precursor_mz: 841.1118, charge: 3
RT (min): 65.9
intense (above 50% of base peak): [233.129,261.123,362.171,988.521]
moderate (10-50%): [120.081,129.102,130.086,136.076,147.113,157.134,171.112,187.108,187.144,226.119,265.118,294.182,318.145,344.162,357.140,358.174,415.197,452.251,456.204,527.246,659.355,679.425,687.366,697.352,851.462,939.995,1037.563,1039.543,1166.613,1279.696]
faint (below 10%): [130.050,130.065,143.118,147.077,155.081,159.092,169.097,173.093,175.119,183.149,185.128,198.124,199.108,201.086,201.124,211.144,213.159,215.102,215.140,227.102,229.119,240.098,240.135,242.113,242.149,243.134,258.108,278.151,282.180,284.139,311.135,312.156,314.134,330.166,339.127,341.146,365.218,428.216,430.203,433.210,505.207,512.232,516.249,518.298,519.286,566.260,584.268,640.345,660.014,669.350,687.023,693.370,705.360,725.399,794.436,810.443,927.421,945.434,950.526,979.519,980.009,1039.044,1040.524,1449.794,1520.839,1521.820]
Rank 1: ALPYTPGSDVAGIIESVGDKVSAFK (confidence 0.99)
Modified residues: none; Elemental formula: C114H181N27O37; Backbone bonds with an ion: 18 of 24; Protein match: Quinone oxidoreductase (Cryz, P47199); Species: Mus musculus; Measured neutral mass: 2520.314 Da; Peptide ends: one end was not made by the enzyme; Order not shown by the fragments: A1-L2, G7-D9, G12-I13, D19-V21
Annotation:
* 120.081 = imm. F
* 129.102 = y1-18
* 130.086 = y1-17
* 136.076 = imm. Y
* 147.113 = y1
* 157.134 = a2
* 185.128 = b2
* 242.113 = PGS internal
* 242.149 = AGI internal
* 282.180 = b3
* 294.182 = y2
* 312.156 = IES-18 internal
* 330.166 = IES internal
* 344.162 = PYT-18 internal
* 357.140 = PGSD internal
* 362.171 = PYT internal
* 365.218 = y3
* 452.251 = y4
* 516.249 = PYTPG internal
* 519.286 = y10^2+
* 527.246 = PGSDVA internal
* 640.345 = y12^2+
* 725.399 = y14^2+
* 794.436 = y7
* 810.443 = y16^2+
* 851.462 = y8
* 939.995 = y19^2+
* 950.526 = y9
* 979.519 = y20-18^2+
* 980.009 = y20-17^2+
* 988.521 = y20^2+
* 1037.563 = y10
* 1039.044 = y21^2+
* 1039.543 = y21^2+ M+1
* 1166.613 = y11
* 1279.696 = y12
* 1449.794 = y14
* 1520.839 = y15

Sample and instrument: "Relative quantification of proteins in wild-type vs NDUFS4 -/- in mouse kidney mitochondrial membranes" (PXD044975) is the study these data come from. Biological source: Mus musculus. Experimental condition: material: kidney mitochondrial membranes; genotype: wild type; health: healthy; time: age 4-5 weeks. Enzyme used for proteolysis: trypsin. Fragmentation was carried out by HCD, with Q Exactive HF as the instrument.